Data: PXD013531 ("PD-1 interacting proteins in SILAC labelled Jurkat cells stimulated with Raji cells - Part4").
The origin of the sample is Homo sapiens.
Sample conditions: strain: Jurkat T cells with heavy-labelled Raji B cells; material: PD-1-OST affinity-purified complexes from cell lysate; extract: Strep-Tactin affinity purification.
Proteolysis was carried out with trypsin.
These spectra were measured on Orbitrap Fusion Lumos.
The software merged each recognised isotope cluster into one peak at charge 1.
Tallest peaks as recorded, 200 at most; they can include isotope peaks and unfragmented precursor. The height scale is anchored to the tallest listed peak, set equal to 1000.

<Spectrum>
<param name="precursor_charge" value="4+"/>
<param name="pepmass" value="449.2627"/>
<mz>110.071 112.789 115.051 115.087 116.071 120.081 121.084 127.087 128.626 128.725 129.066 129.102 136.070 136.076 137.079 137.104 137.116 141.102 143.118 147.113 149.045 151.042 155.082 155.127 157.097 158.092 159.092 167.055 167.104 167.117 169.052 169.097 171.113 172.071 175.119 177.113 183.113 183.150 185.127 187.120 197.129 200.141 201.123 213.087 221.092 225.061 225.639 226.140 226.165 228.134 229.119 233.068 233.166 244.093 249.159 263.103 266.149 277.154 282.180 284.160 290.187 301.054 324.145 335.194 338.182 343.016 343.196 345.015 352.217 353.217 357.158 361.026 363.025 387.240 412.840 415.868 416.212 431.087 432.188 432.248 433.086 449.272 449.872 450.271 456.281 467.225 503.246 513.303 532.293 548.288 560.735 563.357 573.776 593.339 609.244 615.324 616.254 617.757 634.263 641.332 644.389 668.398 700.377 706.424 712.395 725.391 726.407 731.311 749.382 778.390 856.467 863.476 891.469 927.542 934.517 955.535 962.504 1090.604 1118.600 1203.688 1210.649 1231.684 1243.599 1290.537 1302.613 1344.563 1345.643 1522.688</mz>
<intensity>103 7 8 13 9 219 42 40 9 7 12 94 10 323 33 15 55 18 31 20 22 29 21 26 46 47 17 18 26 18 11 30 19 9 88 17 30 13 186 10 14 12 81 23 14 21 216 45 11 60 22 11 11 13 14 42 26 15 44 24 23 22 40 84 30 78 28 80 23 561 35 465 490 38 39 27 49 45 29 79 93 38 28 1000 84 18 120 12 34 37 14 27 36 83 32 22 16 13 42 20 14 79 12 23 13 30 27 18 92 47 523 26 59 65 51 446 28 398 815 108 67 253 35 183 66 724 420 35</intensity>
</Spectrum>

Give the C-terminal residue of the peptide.
R (arginine).

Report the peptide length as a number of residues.
Residues: 16.

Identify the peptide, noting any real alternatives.
GVALHR[Label:13C(6)15N(4)]PDVYLLPPAR[Label:13C(6)15N(4)], 0.99

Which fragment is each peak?
110.071 = imm. H; 129.102 = a2; 136.076 = imm. Y; 137.079 = imm. Y 13C; 157.097 = b2; 167.117 = y1-H2O; 177.113 = y3 2+; 185.127 = y1; 200.141 = a3; 225.639 = y4 2+; 226.140 = y4 2+ 13C; 228.134 = b3; 266.149 = int PPA; 282.180 = y5 2+; 353.217 = y3; 563.357 = y5; 644.389 = b6; 856.467 = b8; 927.542 = a9; 955.535 = b9; 1090.604 = a10; 1118.600 = b10; 1203.688 = a11; 1231.684 = b11

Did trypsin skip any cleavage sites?
None.